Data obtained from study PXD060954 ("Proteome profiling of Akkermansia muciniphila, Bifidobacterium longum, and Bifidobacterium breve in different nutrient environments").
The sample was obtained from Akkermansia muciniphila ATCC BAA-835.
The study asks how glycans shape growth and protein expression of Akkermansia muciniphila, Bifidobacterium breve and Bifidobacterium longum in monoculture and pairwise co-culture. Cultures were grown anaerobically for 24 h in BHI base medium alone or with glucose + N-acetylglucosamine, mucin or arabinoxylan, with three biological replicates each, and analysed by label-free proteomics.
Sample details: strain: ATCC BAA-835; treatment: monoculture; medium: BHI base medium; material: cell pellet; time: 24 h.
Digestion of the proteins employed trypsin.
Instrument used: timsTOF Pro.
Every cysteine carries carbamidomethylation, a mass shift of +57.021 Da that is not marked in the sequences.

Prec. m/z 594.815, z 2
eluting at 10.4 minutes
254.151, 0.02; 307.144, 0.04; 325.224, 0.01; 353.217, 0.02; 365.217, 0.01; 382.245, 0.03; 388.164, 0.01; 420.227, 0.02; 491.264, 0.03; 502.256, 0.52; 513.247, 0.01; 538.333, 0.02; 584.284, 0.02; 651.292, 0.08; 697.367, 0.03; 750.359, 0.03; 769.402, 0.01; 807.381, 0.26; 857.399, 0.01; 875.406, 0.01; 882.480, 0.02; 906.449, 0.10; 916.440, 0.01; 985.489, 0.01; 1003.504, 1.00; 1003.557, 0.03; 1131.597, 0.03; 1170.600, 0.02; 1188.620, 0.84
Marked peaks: {"307.144": "y2", "420.227": "y3", "491.264": "y4", "651.292": "y5", "750.359": "y6", "807.381": "y7", "906.449": "y8", "1003.504": "y9", "502.256": "y9^2+", "1131.597": "y10", "382.245": "b4", "538.333": "b6", "769.402": "b8", "882.480": "b9", "365.217": "b4-NH3", "513.247": "b10-NH3^2+", "1188.620": "parent", "254.151": "internal PVG", "325.224": "internal KPV", "353.217": "internal PVGV", "388.164": "internal GVCA", "584.284": "internal PVGVCA"}
First choice: GKPVGVCALCK
Estimated probability: 0.99
PTMs: only the fixed ones | Molecular formula: C50H89N15O14S2 | Theoretical neutral mass: 1187.6155 Da | Matched intensity: 96% | From protein: Transcriptional regulator, MarR family with acetyltransferase activity (Amuc_0834, B2UQD2) | Measured neutral mass: 1187.615 Da